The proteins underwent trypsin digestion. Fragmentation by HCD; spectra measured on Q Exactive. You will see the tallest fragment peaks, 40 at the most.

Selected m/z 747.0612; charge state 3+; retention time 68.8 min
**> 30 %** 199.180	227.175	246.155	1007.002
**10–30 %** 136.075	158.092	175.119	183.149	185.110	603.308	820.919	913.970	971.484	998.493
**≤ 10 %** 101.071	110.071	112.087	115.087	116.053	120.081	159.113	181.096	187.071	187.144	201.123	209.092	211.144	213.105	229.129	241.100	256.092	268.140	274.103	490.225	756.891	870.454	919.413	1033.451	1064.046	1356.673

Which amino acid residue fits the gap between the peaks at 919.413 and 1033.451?
The separation is 114.038, consistent with asparagine (N) at residue mass 114.043.

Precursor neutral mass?
2238.162 Da. Working: subtract the proton mass 1.00728 from the m/z, then multiply by 3.

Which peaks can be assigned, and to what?
ion	m/z
y1 +R	175.119
y2 +A	246.155
y3^2 +D	181.096
y4 +E	490.225
y5 +I	603.308
y8 +SND	919.413
y9 +N	1033.451
y12 +PII	1356.673
y13^2 +R	756.891
y14^2 +Q	820.919
y15^2 +V	870.454
y16^2 +S	913.970
y17^2 +D	971.484
y18^2 +A	1007.002
b2 +LI	227.175
y1-NH3	158.092
y2-NH3	229.129
y18-NH3^2	998.493
a2	199.180
int. PI-CO	183.149
int. AD	187.071
int. PI	211.144
int. ADS-H2O	256.092
int. ADS	274.103
Imm-Q	101.071
Imm-R-NH3	112.087

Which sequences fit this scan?
LIADSVQRPIINSNDIEDAR, high